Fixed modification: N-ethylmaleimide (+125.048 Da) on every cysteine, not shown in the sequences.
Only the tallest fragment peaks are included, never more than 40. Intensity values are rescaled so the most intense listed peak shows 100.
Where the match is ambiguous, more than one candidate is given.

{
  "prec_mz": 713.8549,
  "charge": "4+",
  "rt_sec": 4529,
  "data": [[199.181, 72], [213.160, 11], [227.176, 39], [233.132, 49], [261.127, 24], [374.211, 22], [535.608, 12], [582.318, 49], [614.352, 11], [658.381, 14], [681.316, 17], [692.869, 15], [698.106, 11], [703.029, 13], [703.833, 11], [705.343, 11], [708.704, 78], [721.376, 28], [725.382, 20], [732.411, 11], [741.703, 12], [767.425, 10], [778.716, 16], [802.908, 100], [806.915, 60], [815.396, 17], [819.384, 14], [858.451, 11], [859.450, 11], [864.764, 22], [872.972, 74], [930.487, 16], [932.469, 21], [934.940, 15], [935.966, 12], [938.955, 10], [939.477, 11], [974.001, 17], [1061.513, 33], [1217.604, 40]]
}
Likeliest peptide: M(+15.99)ILEQM(+15.99)QSDPNAVKEHLQNPAIADK (prob. 90%)
Modifications: oxidation on M1 and oxidation on M6 | Molecular formula: C120H198N34O42S2 | Theoretical neutral mass: 2851.3844 Da | Error: +2.1 ppm | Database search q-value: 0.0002 | From protein: Stress-induced-phosphoprotein 1 (Stip1, Q9VPN5) | Residues: 453-477 | Neutral mass: 2851.390 Da | Order not fixed by the main ion series: M1-I2, E4-Q7, P10-N11, A12-N19, P20-K25
What each peak is:
614.352 y6
767.425 y14^2
872.972 y16^2
582.318 y16^3
930.487 y17^2
974.001 y18^2
864.764 y23^3
261.127 b2
374.211 b3
233.132 a2

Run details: The sample material stems from Drosophila melanogaster. Recorded for this sample: strain: S2R+; material: cells; silac mix: Hakai knockdown (heavy) vs lacZ control knockdown (light), forward. The proteins were cleaved with trypsin. Instrument = Q Exactive Plus; fragmentation = HCD.